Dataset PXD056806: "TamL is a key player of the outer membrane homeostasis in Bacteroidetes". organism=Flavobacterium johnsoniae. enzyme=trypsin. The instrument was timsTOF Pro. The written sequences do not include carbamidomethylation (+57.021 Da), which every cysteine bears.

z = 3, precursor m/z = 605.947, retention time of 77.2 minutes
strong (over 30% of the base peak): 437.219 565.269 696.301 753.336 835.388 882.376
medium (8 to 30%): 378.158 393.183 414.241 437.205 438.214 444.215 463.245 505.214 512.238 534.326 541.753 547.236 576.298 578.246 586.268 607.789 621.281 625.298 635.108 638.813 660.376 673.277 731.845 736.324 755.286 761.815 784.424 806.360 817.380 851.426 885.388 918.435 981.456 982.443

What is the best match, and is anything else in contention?
GTDTFVDVVEGMQFDR
How sure: 99%
Runners-up: none in contention

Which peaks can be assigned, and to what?
mz,ion
437.219,y3
565.269,y4
621.281,b6
638.813,y11-H2O++
696.301,y5
736.324,b7
753.336,y6
817.380,b8-H2O
835.388,b8
882.376,y7
981.456,y8

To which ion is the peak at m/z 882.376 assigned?
m/z 882.376 corresponds to y7, i.e. the last 7 residues (EGMQFDR), charge 1+.

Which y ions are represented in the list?
y3, y4, y5, y6, y7 and y8.

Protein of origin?
Chaperonin GroEL (groEL, A5FIV1), residues 182 to 197.